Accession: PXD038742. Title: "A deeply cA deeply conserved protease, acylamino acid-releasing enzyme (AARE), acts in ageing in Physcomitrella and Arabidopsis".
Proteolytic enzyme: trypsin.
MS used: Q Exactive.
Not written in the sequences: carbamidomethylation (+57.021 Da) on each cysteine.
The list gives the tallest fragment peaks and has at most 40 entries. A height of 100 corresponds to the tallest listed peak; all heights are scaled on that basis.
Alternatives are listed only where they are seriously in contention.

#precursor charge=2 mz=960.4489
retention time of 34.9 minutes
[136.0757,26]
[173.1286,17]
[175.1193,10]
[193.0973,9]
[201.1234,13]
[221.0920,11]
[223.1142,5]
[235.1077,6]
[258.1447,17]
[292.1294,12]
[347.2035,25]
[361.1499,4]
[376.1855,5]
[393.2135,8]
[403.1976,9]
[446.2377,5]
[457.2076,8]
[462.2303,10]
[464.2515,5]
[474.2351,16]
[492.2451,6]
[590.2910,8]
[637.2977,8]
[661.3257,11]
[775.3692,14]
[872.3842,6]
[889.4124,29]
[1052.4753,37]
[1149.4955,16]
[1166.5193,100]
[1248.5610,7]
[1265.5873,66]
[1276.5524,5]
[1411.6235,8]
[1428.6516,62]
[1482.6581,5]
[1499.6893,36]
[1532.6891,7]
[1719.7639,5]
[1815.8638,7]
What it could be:
1. SLGYAYVNYNNAQDATR, probability 0.99
Mods: none; Chemical formula: C83H122N24O29; Mass error: +1.2 ppm; Cleavages seen: 14 of 16; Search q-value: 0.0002; Protein match: Polyadenylate-binding protein (LOC112291280, A9SVZ7); Location: 64-80; Residues whose order the peaks leave open: S1-L2, A15-T16
Peak identities:
1166.5193: y10
1265.5873: y11
1428.6516: y12
1052.4753: y9
1499.6893: y13
889.4124: y8
136.0757: immonium Y
347.2035: y3
173.1286: a2
258.1447: b3
1149.4955: y10-NH3
474.2351: b5-H2O
775.3692: y7
201.1234: b2
292.1294: internal GYA
661.3257: y6
221.0920: internal GY
462.2303: y4
175.1193: y1
193.0973: internal GY-CO
403.1976: b4-H2O
590.2910: y5
1411.6235: y12-NH3
637.2977: b6-H2O
1248.5610: y11-NH3
235.1077: internal YA
492.2451: b5
872.3842: y8-NH3
464.2515: a5
1719.7639: y15
1482.6581: y13-NH3